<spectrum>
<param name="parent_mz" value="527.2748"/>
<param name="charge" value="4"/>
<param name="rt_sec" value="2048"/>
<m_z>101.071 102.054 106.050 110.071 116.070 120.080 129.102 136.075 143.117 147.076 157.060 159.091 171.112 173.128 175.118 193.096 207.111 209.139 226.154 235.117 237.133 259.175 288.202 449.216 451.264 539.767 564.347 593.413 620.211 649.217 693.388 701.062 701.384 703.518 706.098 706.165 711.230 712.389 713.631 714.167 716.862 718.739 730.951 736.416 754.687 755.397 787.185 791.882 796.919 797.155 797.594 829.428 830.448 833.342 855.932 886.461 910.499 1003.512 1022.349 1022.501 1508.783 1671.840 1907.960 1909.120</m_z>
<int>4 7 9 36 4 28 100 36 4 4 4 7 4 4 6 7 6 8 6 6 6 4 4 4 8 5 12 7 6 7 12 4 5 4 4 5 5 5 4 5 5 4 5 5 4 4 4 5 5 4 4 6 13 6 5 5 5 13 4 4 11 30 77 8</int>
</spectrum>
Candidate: TPHVYWAQRHHELYLR [almost certain, 99%]
Modifications: none
Elemental formula: C98H140N30O23
Precursor mass error: -0.3 ppm
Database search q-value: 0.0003
Marked peaks:
101.071 → Q immonium
102.054 → E immonium
110.071 → H immonium
136.075 → Y immonium
159.091 → W immonium
171.112 → a2
175.118 → y1
288.202 → y2
449.216 → VYW internal
451.264 → y3
564.347 → y4
693.388 → y5
830.448 → y6
1508.783 → y11
1671.840 → y12
1907.960 → y14

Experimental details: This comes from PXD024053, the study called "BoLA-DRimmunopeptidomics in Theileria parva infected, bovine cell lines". Sample: Bos taurus. The peptides were analyzed without enzymatic digestion.